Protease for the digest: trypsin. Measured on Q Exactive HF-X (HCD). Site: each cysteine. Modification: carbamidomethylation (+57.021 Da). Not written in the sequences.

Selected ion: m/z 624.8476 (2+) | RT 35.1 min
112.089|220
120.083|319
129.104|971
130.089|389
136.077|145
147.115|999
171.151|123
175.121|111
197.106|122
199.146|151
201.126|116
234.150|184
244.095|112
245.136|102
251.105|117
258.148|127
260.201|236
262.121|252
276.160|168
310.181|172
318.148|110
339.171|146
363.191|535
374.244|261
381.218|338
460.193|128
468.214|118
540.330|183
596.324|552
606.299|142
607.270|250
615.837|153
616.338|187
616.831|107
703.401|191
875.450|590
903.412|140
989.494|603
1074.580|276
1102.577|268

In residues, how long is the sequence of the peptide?
11 residues long.

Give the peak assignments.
{"y(1)": 147.12, "y(2)": 260.20, "y(3)": 374.24, "b(5)": 540.33, "b(6)": 703.40, "b(8)": 875.45, "b(9)": 989.49, "b(10)": 1102.58, "y(1)-18": 129.10, "y(1)-17": 130.09, "b(2)-17": 197.11, "a(10)": 1074.58, "precursor-18(2+)": 615.84, "precursor-17(2+)": 616.34, "R-17 immonium": 112.09, "Y immonium": 136.08}

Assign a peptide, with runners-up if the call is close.
GRINVYGDNLK (confidence 0.99)